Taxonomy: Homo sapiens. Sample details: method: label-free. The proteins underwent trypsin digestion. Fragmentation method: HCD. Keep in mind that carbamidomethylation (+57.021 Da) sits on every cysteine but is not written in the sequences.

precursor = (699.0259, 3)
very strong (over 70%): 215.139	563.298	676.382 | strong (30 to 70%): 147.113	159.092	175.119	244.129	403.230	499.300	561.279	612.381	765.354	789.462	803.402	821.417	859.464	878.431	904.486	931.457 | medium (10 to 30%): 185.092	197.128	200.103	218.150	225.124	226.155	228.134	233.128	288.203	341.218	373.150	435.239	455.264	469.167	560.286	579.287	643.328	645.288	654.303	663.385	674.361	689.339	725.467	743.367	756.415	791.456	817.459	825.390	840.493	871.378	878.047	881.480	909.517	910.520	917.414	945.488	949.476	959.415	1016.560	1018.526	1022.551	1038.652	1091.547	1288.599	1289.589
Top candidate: EIAQHLEQQNDLLQM(+15.99)IR (99%)
Modified residues: oxidation on M15 | Precursor error: +1.5 ppm | Bond coverage: 11 of 16 | Source protein: Nuclear apoptosis-inducing factor 1 (NAIF1, Q69YI7) | Residues: 242-258 | Taxon: Homo sapiens
Interpreted peaks: 175.12 is y1+ | 200.10 is AQ internal | 215.14 is a2+ | 225.12 is b2-H2O+ | 288.20 is y2+ | 435.24 is y3+ | 499.30 is y4-CH4SO+ | 561.28 is b5-H2O+ | 563.30 is y4+ | 579.29 is b5+ | 612.38 is y5-CH4SO+ | 645.29 is b11-NH3++ | 674.36 is b6-H2O+ | 676.38 is y5+ | 725.47 is y6-CH4SO+ | 789.46 is y6+ | 803.40 is b7-H2O+ | 821.42 is b7+ | 840.49 is y7-CH4SO+ | 904.49 is y7+ | 931.46 is b8-H2O+ | 949.48 is b8+ | 1018.53 is y8+ | 1288.60 is b11-H2O+ | 1289.59 is b11-NH3+